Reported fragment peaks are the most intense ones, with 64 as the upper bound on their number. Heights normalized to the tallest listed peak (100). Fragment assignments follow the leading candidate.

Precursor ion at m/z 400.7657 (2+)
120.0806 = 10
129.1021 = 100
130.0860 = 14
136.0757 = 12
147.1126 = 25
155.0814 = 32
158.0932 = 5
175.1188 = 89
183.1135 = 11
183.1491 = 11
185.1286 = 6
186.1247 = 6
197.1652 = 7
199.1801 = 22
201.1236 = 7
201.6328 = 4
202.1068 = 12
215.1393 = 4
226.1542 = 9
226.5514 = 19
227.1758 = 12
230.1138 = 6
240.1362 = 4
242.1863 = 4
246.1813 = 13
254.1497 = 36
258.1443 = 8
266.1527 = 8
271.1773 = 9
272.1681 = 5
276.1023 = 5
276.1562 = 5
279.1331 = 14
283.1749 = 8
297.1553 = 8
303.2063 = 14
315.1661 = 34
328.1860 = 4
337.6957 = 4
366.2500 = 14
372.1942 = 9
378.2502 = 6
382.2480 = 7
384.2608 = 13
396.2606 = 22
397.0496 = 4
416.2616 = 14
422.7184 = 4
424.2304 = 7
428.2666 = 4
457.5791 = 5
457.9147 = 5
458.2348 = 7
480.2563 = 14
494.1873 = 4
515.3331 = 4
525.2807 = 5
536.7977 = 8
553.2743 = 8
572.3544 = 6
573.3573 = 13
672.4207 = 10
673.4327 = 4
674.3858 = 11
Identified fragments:
y1 +K 147.1126
y2 +E 276.1562
y5 +ALI 573.3573
y6 +V 672.4207
y1-H2O 129.1021
y1-NH3 130.0860
y2-H2O 258.1443
Call: KVALIEK
Estimated probability: 0.90
Modifications: none
Formula: C37H69N9O10
Bond coverage: 4 of 6
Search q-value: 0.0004
From protein: Dihydrolipoyl dehydrogenase (lpdA, A0ABX5QR84)
Residues: 27-33
Species: Fervidobacterium changbaicum

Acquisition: This one is from Fervidobacterium changbaicum. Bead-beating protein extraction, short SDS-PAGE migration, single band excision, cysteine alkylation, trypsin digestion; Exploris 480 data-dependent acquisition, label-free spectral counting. Recorded for this sample: strain: CBS-1; genome: CP026721. The digest was prepared with trypsin. MS used: Orbitrap Exploris 480.